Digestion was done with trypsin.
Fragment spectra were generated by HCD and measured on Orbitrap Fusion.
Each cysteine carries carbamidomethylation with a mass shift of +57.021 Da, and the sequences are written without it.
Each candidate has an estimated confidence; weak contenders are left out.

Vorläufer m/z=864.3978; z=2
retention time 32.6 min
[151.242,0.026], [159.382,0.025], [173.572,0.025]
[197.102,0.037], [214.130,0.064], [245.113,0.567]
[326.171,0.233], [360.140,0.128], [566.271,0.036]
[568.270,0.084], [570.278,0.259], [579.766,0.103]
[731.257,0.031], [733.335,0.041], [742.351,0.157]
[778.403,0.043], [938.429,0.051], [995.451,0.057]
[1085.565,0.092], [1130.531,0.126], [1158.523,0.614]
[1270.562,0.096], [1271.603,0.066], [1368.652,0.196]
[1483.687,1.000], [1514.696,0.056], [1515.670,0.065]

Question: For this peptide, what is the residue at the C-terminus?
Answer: That is glutamate (E).

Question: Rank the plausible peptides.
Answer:
1) GRPPCPLCGYPLDPE (0.99)

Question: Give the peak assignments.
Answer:
1483.687,b13+
1158.523,b10+
245.113,y2+
570.278,y5+
326.171,int. PLD
1368.652,b12+
742.351,b13++
360.140,y3+
1130.531,a10+
579.766,b10++
568.270,b5+
214.130,b2+
995.451,b9+
1514.696,y13+
938.429,b8+
778.403,b7+
733.335,y6+
197.102,b2-NH3+

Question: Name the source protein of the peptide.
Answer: Uncharacterized protein (FEAC_20850, A0A0D8FSH9), residues 136 to 150.

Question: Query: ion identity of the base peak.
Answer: m/z 1483.687 is b13+: the first 13 residues (GRPPCPLCGYPLD), charge 1+.

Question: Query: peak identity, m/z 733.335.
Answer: The annotation at m/z 733.335 is y6+, which stands for the last 6 residues (YPLDPE), charge 1+.

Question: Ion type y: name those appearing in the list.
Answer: y2, y3, y5, y6 and y13.